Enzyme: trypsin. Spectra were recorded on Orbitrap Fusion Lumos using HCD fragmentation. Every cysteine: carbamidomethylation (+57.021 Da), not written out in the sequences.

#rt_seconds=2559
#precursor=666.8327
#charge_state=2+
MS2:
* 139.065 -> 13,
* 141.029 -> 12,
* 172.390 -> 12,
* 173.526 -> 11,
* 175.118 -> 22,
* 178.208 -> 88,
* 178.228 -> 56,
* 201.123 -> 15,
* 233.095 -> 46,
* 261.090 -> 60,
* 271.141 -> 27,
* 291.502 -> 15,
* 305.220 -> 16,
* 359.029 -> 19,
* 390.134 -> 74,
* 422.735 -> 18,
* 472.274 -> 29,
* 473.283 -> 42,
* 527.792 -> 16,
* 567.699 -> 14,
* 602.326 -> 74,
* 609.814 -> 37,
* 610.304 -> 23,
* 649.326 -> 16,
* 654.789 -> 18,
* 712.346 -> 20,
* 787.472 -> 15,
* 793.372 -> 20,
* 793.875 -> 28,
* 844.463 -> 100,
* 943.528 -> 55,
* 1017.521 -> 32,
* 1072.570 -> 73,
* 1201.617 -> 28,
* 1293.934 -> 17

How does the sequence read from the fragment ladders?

At charge 2+, a precursor m/z of 666.8327 gives a neutral mass of 1331.651 Da.

y series, read from the C-terminus, starting from water plus a proton (19.018):
y1 175.118: +156.100 = R
y 473.283: +298.165 = an unassigned stretch
y 602.326: +129.043 = E
y 844.463: +242.137 = possibly E + L/I, or K + N (order not shown)
y 943.528: +99.065 = V
y 1072.570: +129.042 = E
y 1201.617: +129.047 = E
Subtracting the last y ion from MH+: 131.04 = M

Stepping through the b ions from the N-terminus, beginning from a proton (1.007):
b2 261.090: +260.083 = possibly E + M (order not shown)
b3 390.134: +129.044 = E

So far the sequence reads MEEV[gap 242.137]E[gap 298.165]R, with masses in place of the unread parts.

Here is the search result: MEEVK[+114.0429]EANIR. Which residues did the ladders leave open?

K[+114.0429] accounts for the 242.137 gap (calc. 242.138).
ANI accounts for the 298.165 gap (calc. 298.164).
Peptide mass: 1331.650 Da (calculated).

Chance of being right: 99%
Peaks accounted for: 844.46 is y(6), 390.13 is b(3), 602.33 is y(5), 1072.57 is y(8), 261.09 is b(2), 943.53 is y(7), 233.10 is a(2), 473.28 is y(4), 472.27 is y(7)²⁺, 1201.62 is y(9), 175.12 is y(1), 422.74 is y(6)²⁺